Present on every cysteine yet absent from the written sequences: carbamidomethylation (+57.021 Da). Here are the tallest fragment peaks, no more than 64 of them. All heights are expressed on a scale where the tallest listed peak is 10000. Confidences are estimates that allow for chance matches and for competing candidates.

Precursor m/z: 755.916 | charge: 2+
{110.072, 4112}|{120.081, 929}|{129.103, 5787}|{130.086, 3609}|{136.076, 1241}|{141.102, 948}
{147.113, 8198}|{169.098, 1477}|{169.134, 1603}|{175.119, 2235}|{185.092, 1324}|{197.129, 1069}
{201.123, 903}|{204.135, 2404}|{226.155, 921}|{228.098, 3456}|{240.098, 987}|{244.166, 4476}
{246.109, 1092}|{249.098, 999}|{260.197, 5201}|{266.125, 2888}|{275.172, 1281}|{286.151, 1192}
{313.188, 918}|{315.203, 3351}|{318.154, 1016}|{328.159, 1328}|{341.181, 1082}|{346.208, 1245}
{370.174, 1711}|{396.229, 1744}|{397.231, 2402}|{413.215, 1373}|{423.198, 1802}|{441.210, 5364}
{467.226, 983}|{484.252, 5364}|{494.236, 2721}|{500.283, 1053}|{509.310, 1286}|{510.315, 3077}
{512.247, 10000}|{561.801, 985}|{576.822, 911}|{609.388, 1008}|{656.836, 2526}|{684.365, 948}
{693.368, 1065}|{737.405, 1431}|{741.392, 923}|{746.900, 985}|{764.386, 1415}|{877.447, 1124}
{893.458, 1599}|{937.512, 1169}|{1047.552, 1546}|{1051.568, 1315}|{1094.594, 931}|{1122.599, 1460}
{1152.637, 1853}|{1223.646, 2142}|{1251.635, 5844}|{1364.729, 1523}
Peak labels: 147.113 [y1], 260.197 [y2], 1152.637 [y10], 576.822 [y10(2+)], 246.109 [b3], 741.392 [b7], 937.512 [b9], 1051.568 [b10], 1122.599 [b11], 561.801 [b11(2+)], 1251.635 [b12], 1364.729 [b13], 129.103 [y1-18], 130.086 [y1-17], 228.098 [b3-18], 341.181 [b4-18], 1094.594 [a11], 1223.646 [a12], 693.368 [internal PREPVN]
Rank 1: ASSIPREPVNAELK
Certainty: 0.99
Elemental formula: C65H111N19O22
Calculated monoisotopic mass: 1509.8151 Da
Matched intensity: 35%
Species: Caenorhabditis elegans
Residues the ladder does not order: A1-S3, P5-E7, P8-V9

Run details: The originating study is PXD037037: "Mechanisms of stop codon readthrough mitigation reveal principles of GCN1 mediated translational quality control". The study's record names Caenorhabditis elegans and Homo sapiens. The peptides come from proteins digested with trypsin. Recorded with HCD fragmentation (instrument: Q Exactive HF).